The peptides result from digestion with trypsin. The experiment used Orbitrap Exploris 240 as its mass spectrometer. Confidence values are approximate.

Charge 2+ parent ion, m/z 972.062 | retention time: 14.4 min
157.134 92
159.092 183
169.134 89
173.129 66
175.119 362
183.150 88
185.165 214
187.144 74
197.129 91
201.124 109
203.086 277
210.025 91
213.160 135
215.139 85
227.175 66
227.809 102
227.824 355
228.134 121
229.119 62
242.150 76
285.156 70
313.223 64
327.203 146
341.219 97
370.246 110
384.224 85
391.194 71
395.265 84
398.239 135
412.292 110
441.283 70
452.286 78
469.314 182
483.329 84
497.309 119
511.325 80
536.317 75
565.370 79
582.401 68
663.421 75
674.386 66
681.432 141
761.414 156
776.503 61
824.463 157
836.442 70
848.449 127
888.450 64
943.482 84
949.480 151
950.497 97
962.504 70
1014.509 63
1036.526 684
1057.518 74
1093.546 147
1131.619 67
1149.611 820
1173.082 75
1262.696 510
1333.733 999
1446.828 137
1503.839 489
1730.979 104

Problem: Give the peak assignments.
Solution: 1333.733 is y13+ | 1149.611 is y11+ | 1036.526 is y10+ | 1262.696 is y12+ | 1503.839 is y15+ | 175.119 is y1+ | 185.165 is a2+ | 469.314 is a6+ | 761.414 is y7+ | 327.203 is b4+ | 681.432 is b8+ | 1446.828 is y14+ | 213.160 is b2+ | 848.449 is y8+ | 228.134 is internal LGG | 497.309 is b6+ | 201.124 is internal LS | 1730.979 is y18+ | 341.219 is internal LGGL | 197.129 is internal LT-H2O | 215.139 is internal LT | 242.150 is internal GIA | 663.421 is b8-H2O+ | 187.144 is internal LT-CO | 391.194 is y3+ | 285.156 is internal GGLG | 173.129 is internal LS-CO | 227.175 is internal IL | 674.386 is y6+ | 776.503 is b9-H2O+

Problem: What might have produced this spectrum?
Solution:
* VLGGLGIAILSTSSGLLTDR (prob. 0.99)